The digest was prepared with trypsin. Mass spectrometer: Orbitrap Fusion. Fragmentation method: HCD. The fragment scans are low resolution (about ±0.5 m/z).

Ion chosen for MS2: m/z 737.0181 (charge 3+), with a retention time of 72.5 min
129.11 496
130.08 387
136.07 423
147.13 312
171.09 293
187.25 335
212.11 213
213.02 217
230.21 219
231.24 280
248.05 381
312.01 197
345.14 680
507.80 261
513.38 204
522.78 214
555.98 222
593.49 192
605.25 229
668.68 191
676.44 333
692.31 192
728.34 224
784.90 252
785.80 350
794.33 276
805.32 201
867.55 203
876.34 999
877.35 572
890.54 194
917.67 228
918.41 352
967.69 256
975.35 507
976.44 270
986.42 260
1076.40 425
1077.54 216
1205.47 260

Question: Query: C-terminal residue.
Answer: Lysine [K].

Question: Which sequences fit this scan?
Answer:
#1 QFVTFEGNHYFFSPYPTK: firm

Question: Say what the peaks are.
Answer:
129.11	y1-H2O
136.07	imm Y
147.13	y1
248.05	y2
345.14	y3
605.25	y5
692.31	y6
784.90	y13-H2O++
867.55	y14++
918.41	y15++
967.69	y16++
986.42	y8
1205.47	b10-H2O